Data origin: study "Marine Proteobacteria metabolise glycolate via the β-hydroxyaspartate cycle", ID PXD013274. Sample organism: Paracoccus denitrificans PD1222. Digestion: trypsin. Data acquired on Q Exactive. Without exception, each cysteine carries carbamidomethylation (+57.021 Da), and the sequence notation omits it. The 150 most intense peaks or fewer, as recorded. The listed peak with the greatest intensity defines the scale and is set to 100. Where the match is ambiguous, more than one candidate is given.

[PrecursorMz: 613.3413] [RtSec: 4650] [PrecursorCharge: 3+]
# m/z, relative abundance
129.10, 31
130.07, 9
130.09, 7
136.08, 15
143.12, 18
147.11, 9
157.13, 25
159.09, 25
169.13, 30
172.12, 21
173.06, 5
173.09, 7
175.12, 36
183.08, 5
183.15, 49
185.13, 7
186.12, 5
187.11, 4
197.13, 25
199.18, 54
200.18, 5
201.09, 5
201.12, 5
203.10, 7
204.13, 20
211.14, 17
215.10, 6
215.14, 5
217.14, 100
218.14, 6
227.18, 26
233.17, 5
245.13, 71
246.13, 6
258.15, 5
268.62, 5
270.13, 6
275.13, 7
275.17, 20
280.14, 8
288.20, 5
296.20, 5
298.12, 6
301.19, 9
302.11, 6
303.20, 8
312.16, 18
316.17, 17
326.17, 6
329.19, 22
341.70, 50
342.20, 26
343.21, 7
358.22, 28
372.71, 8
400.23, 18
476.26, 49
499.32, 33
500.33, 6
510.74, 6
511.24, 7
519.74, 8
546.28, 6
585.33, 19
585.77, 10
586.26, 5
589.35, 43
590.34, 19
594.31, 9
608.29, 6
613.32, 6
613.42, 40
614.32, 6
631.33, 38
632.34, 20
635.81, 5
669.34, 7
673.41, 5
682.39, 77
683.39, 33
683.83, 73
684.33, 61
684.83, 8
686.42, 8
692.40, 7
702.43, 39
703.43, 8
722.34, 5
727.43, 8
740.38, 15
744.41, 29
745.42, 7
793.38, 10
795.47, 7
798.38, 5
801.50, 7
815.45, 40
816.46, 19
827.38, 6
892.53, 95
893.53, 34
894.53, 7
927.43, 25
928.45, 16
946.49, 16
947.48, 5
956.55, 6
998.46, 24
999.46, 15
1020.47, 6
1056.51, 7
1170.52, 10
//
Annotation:
- 175.12: y1
- 288.20: y2
- 585.33: y5
- 682.39: y6
- 341.70: y6 2+
- 795.47: y7
- 892.53: y8
- 275.13: b2
- 245.13: b4 2+
- 631.33: b6
- 316.17: b6 2+
- 744.41: b7
- 372.71: b7 2+
- 815.45: b8
- 946.49: b9
- 342.20: y6 2+ isotope
- 632.34: b6 isotope
- 683.39: y6 isotope
- 745.42: b7 isotope
- 816.46: b8 isotope
- 893.53: y8 isotope
- 894.53: y8 2nd isotope
- 947.48: b9 isotope
Match: HHLTAALAMPLPPEALR (high)
Mods: none
Theoretical neutral mass: 1837.0033 Da
Explained intensity: 32%
Bond coverage: 11 of 16
Precursor neutral mass: 1837.002 Da